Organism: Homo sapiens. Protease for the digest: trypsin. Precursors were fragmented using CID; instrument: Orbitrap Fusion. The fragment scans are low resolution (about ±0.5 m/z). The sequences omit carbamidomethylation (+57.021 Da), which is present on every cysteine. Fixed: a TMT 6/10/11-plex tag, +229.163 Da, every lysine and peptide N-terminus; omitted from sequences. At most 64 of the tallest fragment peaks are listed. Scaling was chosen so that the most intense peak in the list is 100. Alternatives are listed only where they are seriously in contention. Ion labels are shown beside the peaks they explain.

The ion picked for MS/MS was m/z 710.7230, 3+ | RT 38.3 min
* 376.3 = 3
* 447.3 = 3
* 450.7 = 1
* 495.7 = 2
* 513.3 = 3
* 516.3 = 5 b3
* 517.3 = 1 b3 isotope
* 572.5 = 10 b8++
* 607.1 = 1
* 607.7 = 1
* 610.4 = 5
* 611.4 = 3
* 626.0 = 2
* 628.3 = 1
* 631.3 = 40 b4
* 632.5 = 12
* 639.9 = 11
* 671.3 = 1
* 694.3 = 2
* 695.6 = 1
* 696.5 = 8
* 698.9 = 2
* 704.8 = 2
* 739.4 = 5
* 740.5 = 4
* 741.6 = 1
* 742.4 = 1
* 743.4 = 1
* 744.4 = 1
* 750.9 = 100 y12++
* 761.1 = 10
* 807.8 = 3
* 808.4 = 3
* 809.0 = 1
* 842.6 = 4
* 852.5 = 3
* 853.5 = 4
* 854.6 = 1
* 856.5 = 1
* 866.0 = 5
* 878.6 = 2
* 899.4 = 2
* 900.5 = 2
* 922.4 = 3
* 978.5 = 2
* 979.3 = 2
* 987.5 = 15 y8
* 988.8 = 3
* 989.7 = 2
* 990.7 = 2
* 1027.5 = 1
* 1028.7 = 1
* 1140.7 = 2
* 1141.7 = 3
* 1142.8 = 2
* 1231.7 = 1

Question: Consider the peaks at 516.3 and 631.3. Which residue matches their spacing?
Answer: They sit 115.0 apart, and that matches aspartate (D) (residue mass 115.0).

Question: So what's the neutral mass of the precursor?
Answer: 2129.147 Da, obtained as 3 × (m/z − 1.00728).

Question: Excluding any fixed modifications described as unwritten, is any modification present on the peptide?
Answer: Modifications to report: none.

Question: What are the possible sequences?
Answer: NGDDLRQDMLTLQIIR - very strong